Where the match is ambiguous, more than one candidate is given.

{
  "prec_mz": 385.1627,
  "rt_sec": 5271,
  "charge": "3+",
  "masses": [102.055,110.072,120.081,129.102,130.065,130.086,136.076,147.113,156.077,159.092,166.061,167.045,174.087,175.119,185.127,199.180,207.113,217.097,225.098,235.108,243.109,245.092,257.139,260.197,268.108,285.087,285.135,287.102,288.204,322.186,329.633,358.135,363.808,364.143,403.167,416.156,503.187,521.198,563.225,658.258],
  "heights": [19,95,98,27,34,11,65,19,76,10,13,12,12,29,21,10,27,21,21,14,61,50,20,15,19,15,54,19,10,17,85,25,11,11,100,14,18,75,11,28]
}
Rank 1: NSFFHYDSH
Estimated probability: 0.99
Modified residues: none | Elemental formula: C53H64N14O16 | Calculated mass: 1152.4625 Da | Mass error: +3.3 ppm | Matched intensity: 71% | Bond coverage: 6 of 8 | Source protein: Sentrin-specific protease 8 (SENP8, Q96LD8) | Residues: 113-121 | Neutral mass: 1152.466 Da
Explained peaks:
- imm H, 110.072
- imm F, 120.081
- imm Y, 136.076
- y1, 156.077
- a2, 174.087
- internal SF-CO, 207.113
- internal SF-H2O, 217.097
- y2-H2O, 225.098
- internal SF, 235.108
- y2, 243.109
- internal FH-CO, 257.139
- internal FH, 285.135
- y5²⁺, 329.633
- y3, 358.135
- y6²⁺, 403.167
- internal HYD, 416.156
- y4-H2O, 503.187
- y4, 521.198
- internal FHYD, 563.225
- y5, 658.258

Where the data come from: The sample originates from Homo sapiens. Sample conditions: material: prostate tissue, FFPE radical prostatectomy; extract: whole cell protein extract, FASP digest; method: super-SILAC spike-in, SAX fractionation, Q Exactive. The experiment used HCD for fragmentation.